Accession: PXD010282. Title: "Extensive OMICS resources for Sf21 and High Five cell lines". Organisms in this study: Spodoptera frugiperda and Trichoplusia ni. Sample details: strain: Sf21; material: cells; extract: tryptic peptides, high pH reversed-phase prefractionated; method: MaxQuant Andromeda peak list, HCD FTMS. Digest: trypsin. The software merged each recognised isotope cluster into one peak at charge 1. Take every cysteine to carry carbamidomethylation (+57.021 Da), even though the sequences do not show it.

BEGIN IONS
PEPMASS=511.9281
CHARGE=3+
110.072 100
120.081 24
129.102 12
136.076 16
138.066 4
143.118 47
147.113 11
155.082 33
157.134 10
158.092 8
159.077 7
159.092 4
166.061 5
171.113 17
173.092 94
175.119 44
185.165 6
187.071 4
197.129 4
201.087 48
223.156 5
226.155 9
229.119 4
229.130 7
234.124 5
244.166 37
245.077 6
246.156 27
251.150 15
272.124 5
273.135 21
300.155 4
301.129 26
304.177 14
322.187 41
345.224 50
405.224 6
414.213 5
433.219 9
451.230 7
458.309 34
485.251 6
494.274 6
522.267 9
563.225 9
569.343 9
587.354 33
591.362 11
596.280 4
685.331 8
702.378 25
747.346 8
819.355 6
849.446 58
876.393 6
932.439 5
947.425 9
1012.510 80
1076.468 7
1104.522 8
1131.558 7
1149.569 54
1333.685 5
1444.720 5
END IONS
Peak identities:
- 175.12: y1
- 246.16: y2
- 345.22: y3
- 458.31: y4
- 587.35: y5
- 702.38: y6
- 849.45: y7
- 1012.51: y8
- 1149.57: y9
- 1333.69: y11
- 201.09: b2
- 272.12: b3
- 522.27: b5
- 685.33: b6
- 947.43: b8
- 1076.47: b9
- 158.09: y1-NH3
- 229.13: y2-NH3
- 569.34: y5-H2O
- 1131.56: y9-H2O
- 1444.72: y12-H2O
- 173.09: a2
- 494.27: a5
- 143.12: int. VA-CO
- 171.11: int. VA
- 223.16: int. LH-CO
- 245.08: int. DE
- 251.15: int. LH
- 273.14: int. HY-CO
- 301.13: int. HY
- 322.19: int. ALH
- 414.21: int. LHY
- 451.23: int. EALH
- 485.25: int. ALHY
- 563.23: int. HYFD
- 110.07: Imm-H
- 120.08: Imm-F
- 136.08: Imm-Y
Likeliest peptide: AEALHYFDELVAR, near certain
Modifications: none
Monoisotopic mass: 1532.7623 Da
Error: +0.1 ppm
Cleavages seen: 11 of 12
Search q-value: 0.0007
Order taken from the database: A1-E2